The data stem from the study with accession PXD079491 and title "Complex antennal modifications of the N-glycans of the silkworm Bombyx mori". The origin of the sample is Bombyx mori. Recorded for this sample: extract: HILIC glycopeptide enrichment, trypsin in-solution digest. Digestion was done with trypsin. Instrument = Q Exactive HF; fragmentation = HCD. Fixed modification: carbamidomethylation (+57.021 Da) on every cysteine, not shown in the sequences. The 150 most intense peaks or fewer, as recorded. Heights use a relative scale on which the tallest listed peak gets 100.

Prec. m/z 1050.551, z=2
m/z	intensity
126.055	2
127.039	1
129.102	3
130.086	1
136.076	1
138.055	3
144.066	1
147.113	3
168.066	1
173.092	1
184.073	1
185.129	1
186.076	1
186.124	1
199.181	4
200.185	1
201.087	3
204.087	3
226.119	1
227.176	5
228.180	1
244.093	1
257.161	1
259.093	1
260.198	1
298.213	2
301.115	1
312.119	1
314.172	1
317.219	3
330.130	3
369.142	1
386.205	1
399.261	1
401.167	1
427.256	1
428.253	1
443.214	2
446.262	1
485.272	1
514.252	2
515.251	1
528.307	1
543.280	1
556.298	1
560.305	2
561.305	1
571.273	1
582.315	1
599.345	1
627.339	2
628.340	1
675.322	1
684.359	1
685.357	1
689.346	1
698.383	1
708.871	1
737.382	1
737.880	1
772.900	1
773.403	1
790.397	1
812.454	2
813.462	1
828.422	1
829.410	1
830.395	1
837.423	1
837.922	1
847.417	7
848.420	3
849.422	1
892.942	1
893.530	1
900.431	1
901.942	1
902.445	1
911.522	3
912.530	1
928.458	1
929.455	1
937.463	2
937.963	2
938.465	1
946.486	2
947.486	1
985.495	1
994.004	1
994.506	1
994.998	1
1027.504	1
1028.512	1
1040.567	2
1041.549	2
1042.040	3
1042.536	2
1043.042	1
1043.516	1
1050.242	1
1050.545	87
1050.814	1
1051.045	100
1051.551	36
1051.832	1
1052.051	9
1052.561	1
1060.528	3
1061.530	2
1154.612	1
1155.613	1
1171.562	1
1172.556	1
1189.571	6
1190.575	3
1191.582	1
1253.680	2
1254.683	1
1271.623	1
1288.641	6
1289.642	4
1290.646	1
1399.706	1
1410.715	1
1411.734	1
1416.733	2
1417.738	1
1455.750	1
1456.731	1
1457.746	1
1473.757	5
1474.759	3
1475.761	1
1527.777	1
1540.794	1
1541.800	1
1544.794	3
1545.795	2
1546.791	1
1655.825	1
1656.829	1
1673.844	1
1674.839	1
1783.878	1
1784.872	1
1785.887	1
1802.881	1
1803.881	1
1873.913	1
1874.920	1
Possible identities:
1) ILAEEAGKVENVGTENEGIK [99%]
PTMs: none; Elemental formula: C89H150N24O34; Calculated monoisotopic mass: 2099.0746 Da; Matched intensity: 92%; Cleavages seen: 19 of 19; Species: Bombyx mori; Observed mass: 2099.087 Da; Stretches of unproven order: none
Labelled peaks: prec²⁺ 13C 1051.045, prec²⁺ 1050.545, prec²⁺ 13C2 1051.551, prec²⁺ 13C3 1052.051, y8 847.417, y12 1288.641, y11 1189.571, y14 1473.757, b2 227.176, a2 199.181, y12 13C 1289.642, y3 317.219, y14 13C 1474.759, y10 1060.528, y15 1544.794, y1-H2O 129.102, y11 13C 1190.575, b9 911.522, y1 147.113, int AE 201.087, int AEE 330.130, y8 13C 848.420, y18²⁺ 937.463, y15 13C 1545.795, y18²⁺ 13C 937.963, b3 298.213, y5 560.305, y9 946.486, prec-H2O²⁺ 1041.549, y13 1416.733, int LAEE 443.214, b12 1253.680, b10 1040.567, y10 13C 1061.530, b6 627.339, b8 812.454, b4 427.256, y4 446.262, int LAE 314.172, b5 556.298, y1-NH3 130.086, int AEEA 401.167, y19²⁺ 13C 994.506, int GK 186.124, y16 1673.844, y16 13C 1674.839, y13 13C 1417.738, y6 689.346, b9 13C 912.530, y19²⁺ 994.004, y7 790.397, b12 13C 1254.683, y17²⁺ 901.942, y18 13C 1874.920, b11 1154.612, y16²⁺ 13C 837.922, b14 1411.734, y18 1873.913, y12 13C2 1290.646, y16²⁺ 837.423, y9 13C 947.486, y14-NH3 1456.731, y17²⁺ 13C 902.445, y11-NH3 1172.556, y14 13C2 1475.761, y11-H2O 1171.562, int EN 244.093, int LA 185.129, y11 13C2 1191.582, y15²⁺ 772.900, y15²⁺ 13C 773.403, int EE 259.093, y15 13C2 1546.791, y2 260.198, y18²⁺ 13C2 938.465, b15 1540.794, b7 684.359, y4-H2O 428.253, y17-H2O 1784.872, int NEG 301.115, y14²⁺ 737.382, int AGK 257.161, y15-NH3 1527.777, y12-NH3 1271.623, y16-H2O 1655.825, a5 528.307, y17 1802.881, a4 399.261, y5 13C 561.305, y8-H2O 829.410, int EAGK 386.205, b17 1783.878, y17 13C 1803.881, y16-H2O 13C 1656.829, y14²⁺ 13C 737.880, y13-NH3 1399.706, int AE-CO 173.092, b15 13C 1541.800, y17-H2O²⁺ 892.942, y16-H2O²⁺ 828.422, a6 599.345, b11 13C 1155.613, y5-NH3 543.280, b6 13C 628.340, b8 13C 813.462, y8 13C2 849.422, y8-NH3 830.395, y17-H2O 13C 1785.887, y14-H2O 1455.750, y19-NH3²⁺ 985.495, y14-NH3 13C 1457.746, int AEE-H2O 312.119, b2 13C 228.180, y13²⁺ 708.871, a2 13C 200.185